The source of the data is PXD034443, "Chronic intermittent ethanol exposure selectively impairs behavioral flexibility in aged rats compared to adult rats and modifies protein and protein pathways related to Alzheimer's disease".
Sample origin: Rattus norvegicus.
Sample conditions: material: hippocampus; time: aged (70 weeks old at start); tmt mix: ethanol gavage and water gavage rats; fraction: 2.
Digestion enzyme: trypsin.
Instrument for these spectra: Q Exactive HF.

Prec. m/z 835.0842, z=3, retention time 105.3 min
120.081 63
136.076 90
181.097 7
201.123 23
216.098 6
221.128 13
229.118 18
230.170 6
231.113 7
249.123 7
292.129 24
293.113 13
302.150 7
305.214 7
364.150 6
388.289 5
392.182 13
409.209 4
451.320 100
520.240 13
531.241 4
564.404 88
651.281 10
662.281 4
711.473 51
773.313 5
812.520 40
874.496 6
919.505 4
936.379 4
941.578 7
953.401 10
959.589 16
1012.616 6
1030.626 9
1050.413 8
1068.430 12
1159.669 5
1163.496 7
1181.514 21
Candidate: DLYQMSDSQLYEAFTFLK[+304.2071]
Assignment confidence: 99%
Monoisotopic mass: 2502.2313 Da | Error: -0.2 ppm | Share of listed intensity explained: 91% | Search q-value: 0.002 | Precursor neutral mass: 2502.231 Da | Residues the ladder does not order: D1-L2, S6-Q9
Labelled peaks:
m/z 451.320: y1
m/z 564.404: y2
m/z 711.473: y3
m/z 812.520: y4
m/z 959.589: y5
m/z 1030.626: y6
m/z 1159.669: y7
m/z 229.118: b2
m/z 392.182: b3
m/z 520.240: b4
m/z 651.281: b5
m/z 1068.430: b9
m/z 1181.514: b10
m/z 941.578: y5-H2O
m/z 1012.616: y6-H2O
m/z 1050.413: b9-H2O
m/z 1163.496: b10-H2O
m/z 201.123: a2
m/z 216.098: internal SQ
m/z 221.128: internal FT-CO
m/z 231.113: internal FT-H2O
m/z 249.123: internal FT
m/z 292.129: internal YQ
m/z 293.113: internal YE
m/z 364.150: internal YEA
m/z 120.081: imm. F
m/z 136.076: imm. Y
m/z 305.214: intact tag